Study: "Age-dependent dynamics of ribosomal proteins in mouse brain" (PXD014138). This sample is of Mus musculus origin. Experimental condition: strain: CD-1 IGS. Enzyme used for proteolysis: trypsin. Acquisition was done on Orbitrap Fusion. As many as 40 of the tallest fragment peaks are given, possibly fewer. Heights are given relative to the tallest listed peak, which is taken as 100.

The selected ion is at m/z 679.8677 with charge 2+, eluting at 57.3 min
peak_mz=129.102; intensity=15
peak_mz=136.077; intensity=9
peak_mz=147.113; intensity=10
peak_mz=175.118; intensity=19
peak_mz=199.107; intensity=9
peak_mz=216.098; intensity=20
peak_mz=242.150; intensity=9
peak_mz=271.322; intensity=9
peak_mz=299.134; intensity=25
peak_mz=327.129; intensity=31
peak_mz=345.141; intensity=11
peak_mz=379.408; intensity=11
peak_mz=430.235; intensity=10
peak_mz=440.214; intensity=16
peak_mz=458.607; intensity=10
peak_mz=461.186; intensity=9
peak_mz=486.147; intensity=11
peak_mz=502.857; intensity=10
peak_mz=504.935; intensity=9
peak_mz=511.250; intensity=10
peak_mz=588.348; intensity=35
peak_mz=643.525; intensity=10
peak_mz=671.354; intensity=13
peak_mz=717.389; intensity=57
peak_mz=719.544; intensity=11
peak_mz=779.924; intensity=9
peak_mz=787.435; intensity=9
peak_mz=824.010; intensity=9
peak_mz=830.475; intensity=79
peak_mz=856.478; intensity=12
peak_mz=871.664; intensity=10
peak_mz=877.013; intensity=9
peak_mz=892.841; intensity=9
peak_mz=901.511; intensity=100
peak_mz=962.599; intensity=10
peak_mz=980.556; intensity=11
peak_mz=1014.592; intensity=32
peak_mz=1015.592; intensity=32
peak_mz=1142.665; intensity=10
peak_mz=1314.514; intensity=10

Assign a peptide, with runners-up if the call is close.
ESGALALETQALR (secure)

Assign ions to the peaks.
* 175.118 = y1
* 216.098 = internal SGA
* 242.150 = internal GAL
* 327.129 = b4-18
* 345.141 = b4
* 440.214 = b5-18
* 511.250 = b6-18
* 588.348 = y5
* 671.354 = precursor-17^2
* 717.389 = y6
* 830.475 = y7
* 901.511 = y8
* 1014.592 = y9
* 1015.592 = y9 M+1

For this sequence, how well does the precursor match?
The m/z calculates to 679.8673, so the error is +0.5 ppm.

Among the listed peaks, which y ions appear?
y1, y5, y6, y7, y8 and y9.

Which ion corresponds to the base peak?
The ion y8 gives the peak at m/z 901.511; it corresponds to the last 8 residues (ALETQALR), charge 1+.

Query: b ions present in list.
b4.